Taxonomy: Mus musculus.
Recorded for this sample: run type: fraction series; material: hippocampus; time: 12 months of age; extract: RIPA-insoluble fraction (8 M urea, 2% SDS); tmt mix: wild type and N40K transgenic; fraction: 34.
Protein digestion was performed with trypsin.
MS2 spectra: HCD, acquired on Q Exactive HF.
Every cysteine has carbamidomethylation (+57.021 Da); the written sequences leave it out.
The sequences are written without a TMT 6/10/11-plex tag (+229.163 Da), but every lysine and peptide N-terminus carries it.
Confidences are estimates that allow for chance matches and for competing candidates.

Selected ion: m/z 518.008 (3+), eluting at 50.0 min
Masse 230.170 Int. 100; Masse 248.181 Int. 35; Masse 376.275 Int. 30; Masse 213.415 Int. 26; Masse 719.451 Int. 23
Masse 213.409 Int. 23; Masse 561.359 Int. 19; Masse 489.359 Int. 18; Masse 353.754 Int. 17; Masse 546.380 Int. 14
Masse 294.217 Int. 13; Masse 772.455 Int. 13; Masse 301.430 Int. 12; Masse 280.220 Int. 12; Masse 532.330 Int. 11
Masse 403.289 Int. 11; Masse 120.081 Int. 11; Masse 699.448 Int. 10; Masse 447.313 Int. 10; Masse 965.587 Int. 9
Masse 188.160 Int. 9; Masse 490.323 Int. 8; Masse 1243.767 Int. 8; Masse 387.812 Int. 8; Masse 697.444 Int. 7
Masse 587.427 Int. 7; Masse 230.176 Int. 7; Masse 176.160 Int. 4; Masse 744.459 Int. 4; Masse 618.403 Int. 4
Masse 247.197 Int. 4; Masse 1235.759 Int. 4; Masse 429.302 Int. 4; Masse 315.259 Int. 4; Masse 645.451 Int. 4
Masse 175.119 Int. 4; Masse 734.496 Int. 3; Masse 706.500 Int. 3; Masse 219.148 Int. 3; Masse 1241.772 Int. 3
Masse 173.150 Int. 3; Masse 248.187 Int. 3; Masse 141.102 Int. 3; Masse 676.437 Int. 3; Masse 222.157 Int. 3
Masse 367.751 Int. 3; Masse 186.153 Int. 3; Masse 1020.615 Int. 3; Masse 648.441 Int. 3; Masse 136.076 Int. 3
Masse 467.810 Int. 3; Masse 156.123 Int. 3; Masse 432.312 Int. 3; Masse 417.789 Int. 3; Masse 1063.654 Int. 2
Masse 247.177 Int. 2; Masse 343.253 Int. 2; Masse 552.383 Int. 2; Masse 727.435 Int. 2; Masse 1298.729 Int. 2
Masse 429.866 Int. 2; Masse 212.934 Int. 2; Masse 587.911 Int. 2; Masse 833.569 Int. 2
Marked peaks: y1 (376.28); y2 (489.36); y3 (618.40); y4 (719.45); y6 (965.59); b1 (587.43); b1++ (294.22); b2 (734.50); b2++ (367.75); b3 (833.57); b4++ (467.81); b5 (1063.65); b5++ (532.33); a2 (706.50); Imm-F (120.08); cleaved tag (230.17)
First choice: KFVTELK
Estimated probability: 99%
Modifications: only the fixed ones
Elemental formula: C65[13C]12H129N12[15N]3O17
Organism: Mus musculus
Residues whose order the peaks leave open: none